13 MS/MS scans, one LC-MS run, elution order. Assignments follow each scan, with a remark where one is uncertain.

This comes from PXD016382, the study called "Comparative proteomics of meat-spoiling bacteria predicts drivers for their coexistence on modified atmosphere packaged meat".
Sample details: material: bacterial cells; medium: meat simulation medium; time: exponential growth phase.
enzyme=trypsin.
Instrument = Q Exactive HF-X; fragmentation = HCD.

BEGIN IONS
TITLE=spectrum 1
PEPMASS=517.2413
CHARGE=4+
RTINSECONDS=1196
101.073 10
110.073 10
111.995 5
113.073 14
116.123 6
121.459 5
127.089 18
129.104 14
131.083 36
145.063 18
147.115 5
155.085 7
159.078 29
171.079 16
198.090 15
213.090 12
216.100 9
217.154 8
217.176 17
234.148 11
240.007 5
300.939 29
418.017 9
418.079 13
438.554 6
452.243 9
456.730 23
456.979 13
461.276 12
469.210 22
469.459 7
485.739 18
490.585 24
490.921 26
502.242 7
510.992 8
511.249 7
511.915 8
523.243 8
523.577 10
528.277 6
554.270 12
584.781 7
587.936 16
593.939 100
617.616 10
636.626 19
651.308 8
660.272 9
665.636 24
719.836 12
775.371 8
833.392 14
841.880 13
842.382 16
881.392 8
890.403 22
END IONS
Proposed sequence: ASGAPDEHGHHHEQDLNSK
Probability: 0.99
Calculated mass: 2064.8998 Da | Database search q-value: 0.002 | Measured neutral mass: 2064.936 Da
Matched peaks:
- 147.115: y1 +K
- 234.148: y2 +S
- 461.276: y4 +LN
- 485.739: y8++
- 554.270: y9++ +H
- 651.308: y11++ +GH
- 719.836: y12++ +H
- 523.243: y13+++ +E
- 841.880: y14++ +D
- 890.403: y15++ +P
- 593.939: y15+++
- 617.616: y16+++ +A
- 636.626: y17+++ +G
- 665.636: y18+++ +S
- 159.078: b2 +AS
- 216.100: b3 +G
- 129.104: y1-H2O
- 881.392: y15-H2O++
- 198.090: b3-H2O
- 131.083: a2
- 145.063: internal SG
- 213.090: internal PD
- 469.210: internal HGHH
- 101.073: imm(Q)
- 110.073: imm(H)
- 523.577: y13+++ 13C
- 842.382: y14++ 13C

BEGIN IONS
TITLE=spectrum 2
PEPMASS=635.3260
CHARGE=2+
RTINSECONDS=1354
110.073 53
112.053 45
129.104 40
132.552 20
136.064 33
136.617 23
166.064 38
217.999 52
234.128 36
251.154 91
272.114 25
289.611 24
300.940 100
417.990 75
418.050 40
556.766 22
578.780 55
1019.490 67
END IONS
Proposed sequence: not identified
Measured neutral mass: 1268.637 Da

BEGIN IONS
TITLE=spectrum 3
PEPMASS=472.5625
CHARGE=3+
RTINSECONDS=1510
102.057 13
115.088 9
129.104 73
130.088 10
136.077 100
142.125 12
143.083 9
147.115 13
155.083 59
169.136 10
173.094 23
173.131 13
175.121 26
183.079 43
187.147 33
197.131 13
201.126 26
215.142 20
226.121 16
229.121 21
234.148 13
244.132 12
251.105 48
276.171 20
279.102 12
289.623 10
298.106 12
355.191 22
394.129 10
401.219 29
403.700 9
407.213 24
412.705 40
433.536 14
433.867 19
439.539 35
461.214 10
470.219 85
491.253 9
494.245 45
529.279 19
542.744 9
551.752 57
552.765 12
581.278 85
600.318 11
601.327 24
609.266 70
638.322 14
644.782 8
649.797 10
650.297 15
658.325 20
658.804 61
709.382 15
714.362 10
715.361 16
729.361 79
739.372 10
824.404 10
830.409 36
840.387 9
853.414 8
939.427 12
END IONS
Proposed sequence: no peptide assigned
Measured neutral mass: 1414.666 Da

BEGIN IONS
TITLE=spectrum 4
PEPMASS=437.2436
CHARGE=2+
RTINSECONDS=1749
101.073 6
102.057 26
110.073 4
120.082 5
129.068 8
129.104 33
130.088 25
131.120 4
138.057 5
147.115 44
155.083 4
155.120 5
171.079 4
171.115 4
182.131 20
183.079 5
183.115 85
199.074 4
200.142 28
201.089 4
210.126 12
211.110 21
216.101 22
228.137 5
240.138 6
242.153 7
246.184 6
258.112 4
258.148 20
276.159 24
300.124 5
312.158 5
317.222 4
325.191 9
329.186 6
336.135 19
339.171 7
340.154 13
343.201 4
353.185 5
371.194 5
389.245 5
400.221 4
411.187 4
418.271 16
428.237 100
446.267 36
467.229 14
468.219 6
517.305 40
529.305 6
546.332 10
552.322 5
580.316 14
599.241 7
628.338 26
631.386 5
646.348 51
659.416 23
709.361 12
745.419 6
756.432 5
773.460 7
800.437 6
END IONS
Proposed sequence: QVEIAGEK
Probability: 0.85
Calculated mass: 872.4603 Da | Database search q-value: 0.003 | From protein: Response regulator transcription factor (RAK27_01985, A0AAW9JXL6) | Protein positions: 144-151 | Measured neutral mass: 872.473 Da
Matched peaks:
- 147.115: y1 +K
- 276.159: y2 +E
- 517.305: y5 +IAG
- 646.348: y6 +E
- 745.419: y7 +V
- 228.137: b2 +QV
- 129.104: y1-H2O
- 130.088: y1-NH3
- 258.148: y2-H2O
- 628.338: y6-H2O
- 210.126: b2-H2O
- 211.110: b2-NH3
- 339.171: b3-H2O
- 340.154: b3-NH3
- 580.316: b6-H2O
- 709.361: b7-H2O
- 101.073: a1
- 200.142: a2
- 329.186: a3
- 428.237: precursor-H2O++
- 129.068: internal AG
- 242.153: internal IAG
- 258.112: internal AGE
- 102.057: imm(E)

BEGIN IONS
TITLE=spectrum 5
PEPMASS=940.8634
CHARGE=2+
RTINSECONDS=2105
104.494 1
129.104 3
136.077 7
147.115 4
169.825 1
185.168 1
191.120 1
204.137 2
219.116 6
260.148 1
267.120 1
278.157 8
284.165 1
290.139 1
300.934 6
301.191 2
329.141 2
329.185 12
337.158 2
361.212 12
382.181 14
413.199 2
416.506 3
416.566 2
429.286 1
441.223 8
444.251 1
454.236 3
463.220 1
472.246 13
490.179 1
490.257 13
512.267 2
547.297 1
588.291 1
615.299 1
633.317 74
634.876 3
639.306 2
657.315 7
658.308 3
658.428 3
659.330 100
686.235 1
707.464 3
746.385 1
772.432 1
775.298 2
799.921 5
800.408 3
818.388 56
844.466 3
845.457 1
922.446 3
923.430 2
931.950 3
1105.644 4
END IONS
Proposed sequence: not identified
Measured neutral mass: 1879.712 Da

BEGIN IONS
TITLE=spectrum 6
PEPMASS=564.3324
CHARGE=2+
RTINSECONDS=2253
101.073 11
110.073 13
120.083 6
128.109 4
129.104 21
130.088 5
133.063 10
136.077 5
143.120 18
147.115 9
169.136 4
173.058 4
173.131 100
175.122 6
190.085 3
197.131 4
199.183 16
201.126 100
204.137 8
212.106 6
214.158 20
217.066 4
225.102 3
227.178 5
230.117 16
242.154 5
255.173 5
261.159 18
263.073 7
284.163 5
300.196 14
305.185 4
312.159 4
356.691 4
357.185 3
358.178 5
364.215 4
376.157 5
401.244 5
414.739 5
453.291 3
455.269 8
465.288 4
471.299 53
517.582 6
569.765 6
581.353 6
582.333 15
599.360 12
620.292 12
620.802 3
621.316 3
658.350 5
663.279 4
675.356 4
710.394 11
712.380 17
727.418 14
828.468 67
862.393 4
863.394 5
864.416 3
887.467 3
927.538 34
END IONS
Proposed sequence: none found
Measured neutral mass: 1126.650 Da

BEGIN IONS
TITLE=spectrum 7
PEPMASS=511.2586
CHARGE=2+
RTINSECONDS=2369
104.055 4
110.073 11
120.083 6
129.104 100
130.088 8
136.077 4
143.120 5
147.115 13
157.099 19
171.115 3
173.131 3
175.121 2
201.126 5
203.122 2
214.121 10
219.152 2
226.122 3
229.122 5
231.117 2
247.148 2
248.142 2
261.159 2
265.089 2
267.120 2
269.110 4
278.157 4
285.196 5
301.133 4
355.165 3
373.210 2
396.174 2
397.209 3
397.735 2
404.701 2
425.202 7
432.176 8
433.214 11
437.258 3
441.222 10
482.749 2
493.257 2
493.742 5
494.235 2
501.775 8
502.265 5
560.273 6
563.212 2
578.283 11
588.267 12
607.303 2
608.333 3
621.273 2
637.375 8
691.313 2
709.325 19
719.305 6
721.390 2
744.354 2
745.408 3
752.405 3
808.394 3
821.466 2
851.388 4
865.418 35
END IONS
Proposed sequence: unknown
Measured neutral mass: 1020.503 Da

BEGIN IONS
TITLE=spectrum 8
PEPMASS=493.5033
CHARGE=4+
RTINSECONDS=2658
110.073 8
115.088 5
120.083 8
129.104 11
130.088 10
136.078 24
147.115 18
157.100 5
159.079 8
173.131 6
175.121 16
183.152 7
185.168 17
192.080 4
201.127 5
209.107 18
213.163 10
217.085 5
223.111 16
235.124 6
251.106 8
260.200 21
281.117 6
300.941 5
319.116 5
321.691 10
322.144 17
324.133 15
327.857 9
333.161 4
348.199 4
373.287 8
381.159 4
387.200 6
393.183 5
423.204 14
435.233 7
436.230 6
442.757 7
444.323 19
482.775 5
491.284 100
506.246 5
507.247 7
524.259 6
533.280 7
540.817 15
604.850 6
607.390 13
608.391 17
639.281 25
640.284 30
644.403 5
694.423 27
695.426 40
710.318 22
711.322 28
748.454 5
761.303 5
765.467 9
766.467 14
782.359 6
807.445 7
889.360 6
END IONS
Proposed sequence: unidentified
Measured neutral mass: 1969.984 Da

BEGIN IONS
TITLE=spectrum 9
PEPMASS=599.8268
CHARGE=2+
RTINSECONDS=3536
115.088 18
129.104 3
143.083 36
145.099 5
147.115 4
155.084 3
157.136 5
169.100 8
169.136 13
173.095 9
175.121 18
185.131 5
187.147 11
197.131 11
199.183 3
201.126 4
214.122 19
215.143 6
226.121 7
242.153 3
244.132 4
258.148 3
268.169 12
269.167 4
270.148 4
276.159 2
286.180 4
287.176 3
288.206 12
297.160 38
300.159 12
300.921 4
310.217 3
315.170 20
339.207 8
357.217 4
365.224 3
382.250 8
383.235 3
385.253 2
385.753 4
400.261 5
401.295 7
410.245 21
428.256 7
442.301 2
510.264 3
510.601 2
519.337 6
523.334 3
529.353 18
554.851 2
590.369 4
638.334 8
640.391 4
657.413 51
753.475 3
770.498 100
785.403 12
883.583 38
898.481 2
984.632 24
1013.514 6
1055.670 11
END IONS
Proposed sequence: no reliable match
Measured neutral mass: 1197.639 Da

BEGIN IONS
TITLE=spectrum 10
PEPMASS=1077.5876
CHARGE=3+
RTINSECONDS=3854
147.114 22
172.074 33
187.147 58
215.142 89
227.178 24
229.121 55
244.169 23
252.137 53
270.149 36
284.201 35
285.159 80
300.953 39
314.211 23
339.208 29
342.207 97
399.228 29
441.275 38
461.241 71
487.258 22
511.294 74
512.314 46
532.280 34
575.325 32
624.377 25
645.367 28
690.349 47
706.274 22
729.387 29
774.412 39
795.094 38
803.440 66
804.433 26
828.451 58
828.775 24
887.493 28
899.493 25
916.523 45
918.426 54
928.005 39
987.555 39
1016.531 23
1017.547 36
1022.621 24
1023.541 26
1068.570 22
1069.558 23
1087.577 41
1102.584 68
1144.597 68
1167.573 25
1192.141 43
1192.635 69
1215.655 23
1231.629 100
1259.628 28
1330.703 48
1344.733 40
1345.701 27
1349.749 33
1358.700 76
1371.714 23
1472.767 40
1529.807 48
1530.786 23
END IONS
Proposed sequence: not identified
Measured neutral mass: 3229.741 Da

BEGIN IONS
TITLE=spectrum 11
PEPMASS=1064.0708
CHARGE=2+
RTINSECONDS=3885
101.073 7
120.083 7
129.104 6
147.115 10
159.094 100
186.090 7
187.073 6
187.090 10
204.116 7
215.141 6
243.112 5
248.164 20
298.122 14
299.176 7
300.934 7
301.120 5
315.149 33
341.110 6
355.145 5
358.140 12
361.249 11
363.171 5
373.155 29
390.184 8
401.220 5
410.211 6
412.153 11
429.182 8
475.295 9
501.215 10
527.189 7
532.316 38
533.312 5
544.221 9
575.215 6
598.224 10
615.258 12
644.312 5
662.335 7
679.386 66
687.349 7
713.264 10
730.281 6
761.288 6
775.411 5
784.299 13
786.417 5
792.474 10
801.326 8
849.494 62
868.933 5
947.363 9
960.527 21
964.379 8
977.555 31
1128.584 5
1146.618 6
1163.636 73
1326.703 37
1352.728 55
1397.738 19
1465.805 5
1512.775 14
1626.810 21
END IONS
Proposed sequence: EIGQSFIPQDLIVTEYFK
Probability: 0.60
Measured neutral mass: 2126.127 Da
Matched peaks:
- 147.115: y1 +K
- 687.349: y5
- 786.417: y6 +V
- 1352.728: y11
- 1465.805: y12 +I
- 775.411: b7
- 129.104: y1-H2O
- 410.211: b4-H2O
- 644.312: b6-H2O
- 215.141: a2
- 101.073: imm(Q)
- 120.083: imm(F)

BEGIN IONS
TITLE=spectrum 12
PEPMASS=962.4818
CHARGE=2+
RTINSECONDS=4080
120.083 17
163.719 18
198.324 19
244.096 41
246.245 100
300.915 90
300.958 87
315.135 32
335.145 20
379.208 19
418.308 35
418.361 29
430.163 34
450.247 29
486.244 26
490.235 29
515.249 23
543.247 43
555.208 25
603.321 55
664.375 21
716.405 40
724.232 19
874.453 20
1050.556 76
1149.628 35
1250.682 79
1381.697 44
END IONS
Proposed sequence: DAGADLMTVIDSATIATMK
Probability: 0.90
Calculated mass: 1922.9329 Da | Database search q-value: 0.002 | Measured neutral mass: 1922.949 Da
Matched peaks:
- 379.208: y3 +TMK
- 450.247: y4 +A
- 664.375: y6 +TI
- 1050.556: y10
- 1149.628: y11 +V
- 1250.682: y12 +T
- 1381.697: y13 +M
- 244.096: b3 +DAG
- 315.135: b4 +A
- 430.163: b5 +D
- 543.247: b6 +L

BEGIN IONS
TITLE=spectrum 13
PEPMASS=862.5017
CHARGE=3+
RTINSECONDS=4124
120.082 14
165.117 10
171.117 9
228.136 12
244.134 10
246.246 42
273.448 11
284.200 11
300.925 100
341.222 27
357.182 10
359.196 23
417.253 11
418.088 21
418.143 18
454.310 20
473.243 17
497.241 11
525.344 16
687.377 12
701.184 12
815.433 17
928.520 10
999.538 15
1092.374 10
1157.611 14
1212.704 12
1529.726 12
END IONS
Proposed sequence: INLILAPEQAPAELLALQTLNPDK
Probability: 0.90
Calculated mass: 2584.4476 Da | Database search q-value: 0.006 | Measured neutral mass: 2584.483 Da
Matched peaks:
- 359.196: y3 +PDK
- 473.243: y4 +N
- 687.377: y6 +TL
- 815.433: y7 +Q
- 928.520: y8 +L
- 228.136: b2 +IN
- 341.222: b3 +L
- 454.310: b4 +I
- 244.134: y2-H2O